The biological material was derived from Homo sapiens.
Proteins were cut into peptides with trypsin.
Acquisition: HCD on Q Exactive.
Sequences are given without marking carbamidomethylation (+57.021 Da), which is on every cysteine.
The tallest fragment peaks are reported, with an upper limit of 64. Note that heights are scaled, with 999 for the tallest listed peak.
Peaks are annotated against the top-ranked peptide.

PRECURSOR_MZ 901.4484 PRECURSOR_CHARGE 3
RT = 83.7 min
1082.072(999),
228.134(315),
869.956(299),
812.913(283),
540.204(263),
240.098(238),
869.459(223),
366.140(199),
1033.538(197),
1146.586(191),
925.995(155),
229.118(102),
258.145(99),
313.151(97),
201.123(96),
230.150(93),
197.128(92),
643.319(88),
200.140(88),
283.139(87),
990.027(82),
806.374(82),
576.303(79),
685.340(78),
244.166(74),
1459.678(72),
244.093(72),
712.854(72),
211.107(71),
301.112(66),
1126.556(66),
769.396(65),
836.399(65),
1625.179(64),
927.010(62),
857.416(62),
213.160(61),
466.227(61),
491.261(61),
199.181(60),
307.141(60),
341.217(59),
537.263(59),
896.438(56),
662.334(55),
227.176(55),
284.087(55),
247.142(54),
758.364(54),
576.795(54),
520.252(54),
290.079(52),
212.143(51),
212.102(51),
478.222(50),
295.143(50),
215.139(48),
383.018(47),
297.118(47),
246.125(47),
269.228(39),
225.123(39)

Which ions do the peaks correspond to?
y(7) 896.438; y(9) 2+ 576.303; y(11) 2+ 662.334; y(12) 2+ 712.854; y(13) 2+ 769.396; y(14) 2+ 812.913; y(15) 2+ 869.459; y(16) 2+ 925.995; y(17) 2+ 990.027; y(18) 2+ 1033.538; y(19) 2+ 1082.072; y(20) 2+ 1146.586; b(2) 240.098; b(3) 297.118; b(5) 540.204; a(2) 212.102; VP internal 197.128; IL-CO internal 199.181; LS internal 201.123; LT internal 215.139; IL internal 227.176; NE internal 244.093; GNE internal 301.112; PSQ internal 313.151; y(15) 2+ iso1 869.956

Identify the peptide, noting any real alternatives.
[-17.0265]-QQGNEPSQILSLTGDRVPLHCVDR (near certain, 99%)

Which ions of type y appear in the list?
y7, y9, y11, y12, y13, y14, y15, y16, y17, y18, y19 and y20.

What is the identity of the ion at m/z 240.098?
At m/z 240.098: b(2), corresponding to the first 2 residues (QQ), charge 1+.